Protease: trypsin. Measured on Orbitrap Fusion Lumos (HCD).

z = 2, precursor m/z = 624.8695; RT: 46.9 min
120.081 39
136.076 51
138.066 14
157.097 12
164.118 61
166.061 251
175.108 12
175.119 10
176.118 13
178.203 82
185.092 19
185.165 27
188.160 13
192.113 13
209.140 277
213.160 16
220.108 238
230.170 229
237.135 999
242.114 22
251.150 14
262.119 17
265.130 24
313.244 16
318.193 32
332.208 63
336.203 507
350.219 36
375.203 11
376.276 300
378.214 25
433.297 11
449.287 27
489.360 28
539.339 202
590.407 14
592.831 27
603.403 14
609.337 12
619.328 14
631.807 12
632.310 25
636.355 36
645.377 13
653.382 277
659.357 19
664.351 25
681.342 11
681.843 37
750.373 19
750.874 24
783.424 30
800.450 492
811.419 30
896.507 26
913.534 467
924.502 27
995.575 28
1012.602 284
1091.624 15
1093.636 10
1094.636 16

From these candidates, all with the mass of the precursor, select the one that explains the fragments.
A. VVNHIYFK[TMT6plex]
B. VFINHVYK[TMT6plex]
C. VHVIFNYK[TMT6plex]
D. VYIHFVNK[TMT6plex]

It's C: VHVIFNYK[TMT6plex]. Matched b and y fragment ions: 1 for A, 2 for B, 9 for C and 1 for D.

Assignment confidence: 0.99
Identified fragments: b2+ at 237.135 | b3+ at 336.203 | y4+ at 800.450 | y5+ at 913.534 | y1+ at 376.276 | y6+ at 1012.602 | a2+ at 209.140 | y3+ at 653.382 | tag ion at 230.170 | y2+ at 539.339 | Y immonium at 136.076 | F immonium at 120.081 | int. HVI at 350.219 | y3-NH3+ at 636.355 | b3-H2O+ at 318.193 | y4-NH3+ at 783.424 | y6-NH3+ at 995.575 | int. VI-CO at 185.165 | b4+ at 449.287 | y5-NH3+ at 896.507 | int. FN at 262.119 | int. VI at 213.160 | int. IFN at 375.203